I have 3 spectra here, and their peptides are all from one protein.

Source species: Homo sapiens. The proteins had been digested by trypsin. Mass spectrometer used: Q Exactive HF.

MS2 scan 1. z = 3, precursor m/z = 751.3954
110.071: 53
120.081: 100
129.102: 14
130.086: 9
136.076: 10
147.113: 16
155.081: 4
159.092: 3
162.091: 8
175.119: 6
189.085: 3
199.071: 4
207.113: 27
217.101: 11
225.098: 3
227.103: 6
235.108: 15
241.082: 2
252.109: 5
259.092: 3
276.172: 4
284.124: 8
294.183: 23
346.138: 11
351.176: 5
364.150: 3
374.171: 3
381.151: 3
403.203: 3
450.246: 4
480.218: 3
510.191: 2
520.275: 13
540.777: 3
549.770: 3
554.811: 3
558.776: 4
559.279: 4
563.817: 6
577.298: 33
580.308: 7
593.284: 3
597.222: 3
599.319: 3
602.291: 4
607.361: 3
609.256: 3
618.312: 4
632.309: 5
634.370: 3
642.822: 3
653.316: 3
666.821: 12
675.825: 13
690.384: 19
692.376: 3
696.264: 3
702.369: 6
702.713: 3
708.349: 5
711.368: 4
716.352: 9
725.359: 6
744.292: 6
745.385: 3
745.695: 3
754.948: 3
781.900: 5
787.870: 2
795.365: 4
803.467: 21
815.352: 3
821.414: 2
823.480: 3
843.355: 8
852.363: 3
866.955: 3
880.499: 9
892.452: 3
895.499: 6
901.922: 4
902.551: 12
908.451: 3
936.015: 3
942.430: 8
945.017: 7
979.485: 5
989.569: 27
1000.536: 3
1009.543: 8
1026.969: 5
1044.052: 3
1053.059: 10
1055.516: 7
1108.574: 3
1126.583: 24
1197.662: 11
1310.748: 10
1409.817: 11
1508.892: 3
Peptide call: FSEEGGHVVLAHSVLLGPEFK (prob. 99%)
Explained peaks: imm(H) at 110.071 | imm(F) at 120.081 | y1-H2O at 129.102 | y1-NH3 at 130.086 | y1 at 147.113 | GP internal at 155.081 | a2 at 207.113 | HS internal at 225.098 | PE internal at 227.103 | b2 at 235.108 | EE-H2O internal at 241.082 | GGH internal at 252.109 | EE internal at 259.092 | y2-H2O at 276.172 | GPE internal at 284.124 | y2 at 294.183 | b3-H2O at 346.138 | GGHV internal at 351.176 | b3 at 364.150 | PEF internal at 374.171 | EGGH internal at 381.151 | y4 at 520.275 | y10-H2O++ at 554.811 | y10++ at 563.817 | y5 at 577.298 | b12++ at 632.309 | b13-H2O++ at 666.821 | b13++ at 675.825 | y6 at 690.384 | y20+++ at 702.369 | b14-H2O++ at 716.352 | b14++ at 725.359 | b7 at 744.292 | p-H2O+++ at 745.385 | y14++ at 754.948 | b15++ at 781.900 | y7 at 803.467 | y15++ at 823.480 | b8 at 843.355 | b17++ at 866.955 | y17++ at 880.499 | y18-H2O++ at 936.015 | b9 at 942.430 | y18++ at 945.017 | y9 at 989.569 | y19-H2O++ at 1000.536 | y19++ at 1009.543 | y20-H2O++ at 1044.052 | y20++ at 1053.059 | b10 at 1055.516 | p++ at 1126.583 | y11 at 1197.662 | y12 at 1310.748 | y13 at 1409.817 | y14 at 1508.892

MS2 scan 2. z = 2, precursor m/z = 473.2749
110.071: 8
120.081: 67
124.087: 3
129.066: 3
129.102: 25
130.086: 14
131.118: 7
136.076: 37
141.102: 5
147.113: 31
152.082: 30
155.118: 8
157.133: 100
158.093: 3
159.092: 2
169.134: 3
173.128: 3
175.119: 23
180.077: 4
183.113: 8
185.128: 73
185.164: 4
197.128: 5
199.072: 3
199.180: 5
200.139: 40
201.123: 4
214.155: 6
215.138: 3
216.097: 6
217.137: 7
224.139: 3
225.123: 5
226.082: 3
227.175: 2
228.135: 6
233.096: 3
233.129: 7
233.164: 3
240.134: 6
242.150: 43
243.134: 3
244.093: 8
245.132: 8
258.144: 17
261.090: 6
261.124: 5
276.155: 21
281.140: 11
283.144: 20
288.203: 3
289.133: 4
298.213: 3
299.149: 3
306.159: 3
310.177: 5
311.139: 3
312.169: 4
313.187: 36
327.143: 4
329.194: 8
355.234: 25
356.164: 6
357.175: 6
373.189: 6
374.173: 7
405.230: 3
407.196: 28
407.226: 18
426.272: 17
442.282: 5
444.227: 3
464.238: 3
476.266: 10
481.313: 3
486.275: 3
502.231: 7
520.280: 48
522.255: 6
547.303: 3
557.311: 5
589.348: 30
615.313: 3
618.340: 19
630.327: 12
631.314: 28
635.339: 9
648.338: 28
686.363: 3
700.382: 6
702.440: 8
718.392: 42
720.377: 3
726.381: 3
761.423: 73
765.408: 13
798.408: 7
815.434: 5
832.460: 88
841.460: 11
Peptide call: IALQLMEK (prob. 99%)
Explained peaks: y1-H2O at 129.102 | y1-NH3 at 130.086 | y1 at 147.113 | a2 at 157.133 | b2 at 185.128 | LQ-CO internal at 214.155 | LM-CO internal at 217.137 | ME-CO internal at 233.096 | LQ internal at 242.150 | LM internal at 245.132 | y2-H2O at 258.144 | ME internal at 261.090 | y2 at 276.155 | b3 at 298.213 | ALQ internal at 313.187 | LQL internal at 355.234 | LME-H2O internal at 356.164 | QLM internal at 373.189 | LME internal at 374.173 | y3 at 407.196 | b4 at 426.272 | LQLM internal at 486.275 | QLME internal at 502.231 | y4 at 520.280 | y5-H2O at 630.327 | y5-NH3 at 631.314 | y5 at 648.338 | y6 at 761.423 | y7-NH3 at 815.434 | y7 at 832.460

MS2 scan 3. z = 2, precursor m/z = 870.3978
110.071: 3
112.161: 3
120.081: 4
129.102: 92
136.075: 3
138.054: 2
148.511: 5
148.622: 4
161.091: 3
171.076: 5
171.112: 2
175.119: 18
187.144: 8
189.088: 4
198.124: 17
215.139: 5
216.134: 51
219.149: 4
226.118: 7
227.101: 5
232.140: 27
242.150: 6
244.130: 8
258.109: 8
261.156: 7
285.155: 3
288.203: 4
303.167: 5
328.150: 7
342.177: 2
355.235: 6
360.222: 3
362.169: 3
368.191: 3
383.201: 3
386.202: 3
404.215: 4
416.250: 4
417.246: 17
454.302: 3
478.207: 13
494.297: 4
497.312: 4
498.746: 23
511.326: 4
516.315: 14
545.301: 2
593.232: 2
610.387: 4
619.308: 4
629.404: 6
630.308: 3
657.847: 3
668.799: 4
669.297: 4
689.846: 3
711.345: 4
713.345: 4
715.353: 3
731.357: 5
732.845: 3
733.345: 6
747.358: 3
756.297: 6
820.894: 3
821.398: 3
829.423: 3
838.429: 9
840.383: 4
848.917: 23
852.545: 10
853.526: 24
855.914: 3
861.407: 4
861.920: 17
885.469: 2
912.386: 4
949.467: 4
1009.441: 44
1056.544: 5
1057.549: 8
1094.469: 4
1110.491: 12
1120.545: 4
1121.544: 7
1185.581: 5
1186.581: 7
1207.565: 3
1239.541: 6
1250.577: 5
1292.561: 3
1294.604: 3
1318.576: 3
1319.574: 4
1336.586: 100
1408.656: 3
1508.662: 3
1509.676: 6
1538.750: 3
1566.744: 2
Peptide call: TSSKPETPGVYDMDGR (prob. 99%)
Explained peaks: imm(Y) at 136.075 | a2 at 161.091 | b2-H2O at 171.076 | y1 at 175.119 | b2 at 189.088 | y2 at 232.140 | b3-H2O at 258.109 | SSK-H2O internal at 285.155 | SSK internal at 303.167 | PET internal at 328.150 | b4-H2O at 386.202 | b4 at 404.215 | y4 at 478.207 | y5 at 593.232 | b6 at 630.308 | y12++ at 668.799 | y12++ M+1 at 669.297 | b7-H2O at 713.345 | b7 at 731.357 | y13++ at 732.845 | y6 at 756.297 | p-H2O++ at 861.407 | y8 at 912.386 | y9 at 1009.441 | y10 at 1110.491 | y11 at 1239.541 | y12-H2O at 1318.576 | y12-NH3 at 1319.574 | y12 at 1336.586 | b14 at 1508.662

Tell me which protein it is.
Laminin subunit alpha-3 (LAMA3, Q16787).